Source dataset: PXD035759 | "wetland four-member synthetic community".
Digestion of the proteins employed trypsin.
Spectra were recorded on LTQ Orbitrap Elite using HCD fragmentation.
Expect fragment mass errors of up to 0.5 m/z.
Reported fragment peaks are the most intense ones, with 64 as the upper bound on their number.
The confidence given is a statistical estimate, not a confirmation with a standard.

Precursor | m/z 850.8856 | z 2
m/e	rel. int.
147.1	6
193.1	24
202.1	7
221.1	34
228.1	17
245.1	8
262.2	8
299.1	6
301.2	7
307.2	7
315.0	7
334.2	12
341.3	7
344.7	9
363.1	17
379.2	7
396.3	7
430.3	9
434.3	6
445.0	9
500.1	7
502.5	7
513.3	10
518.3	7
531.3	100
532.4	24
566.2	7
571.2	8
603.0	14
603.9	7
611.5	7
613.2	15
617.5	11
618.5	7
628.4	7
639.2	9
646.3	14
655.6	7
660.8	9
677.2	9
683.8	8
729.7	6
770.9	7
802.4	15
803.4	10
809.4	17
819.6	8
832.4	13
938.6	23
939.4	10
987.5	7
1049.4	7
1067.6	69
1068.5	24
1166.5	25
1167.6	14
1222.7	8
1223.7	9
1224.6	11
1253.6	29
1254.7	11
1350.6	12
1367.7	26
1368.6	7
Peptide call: GYLNSVEEYDPATDK
Estimated confidence: 0.99
Calculated mass: 1699.7577 Da
Share of listed intensity explained: 65%
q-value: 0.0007
Precursor neutral mass: 1699.757 Da
Marked peaks: y1+ at 147.1, y2+ at 262.2, y3+ at 363.1, y4+ at 434.3, y5+ at 531.3, y6+ at 646.3, y7+ at 809.4, y8+ at 938.6, y9+ at 1067.6, y10+ at 1166.5, y11+ at 1253.6, y12+ at 1367.7, b2+ at 221.1, b3+ at 334.2, y2-NH3+ at 245.1, y5-H2O+ at 513.3, y6-H2O+ at 628.4, y7-H2O++ at 396.3, y9-H2O+ at 1049.4, y12-NH3+ at 1350.6, b4-H2O+ at 430.3, b5-NH3+ at 518.3, a2+ at 193.1, y5+ isotope at 532.4, y8+ isotope at 939.4, y9+ isotope at 1068.5, y10+ isotope at 1167.6, y11+ isotope at 1254.7, y12+ isotope at 1368.6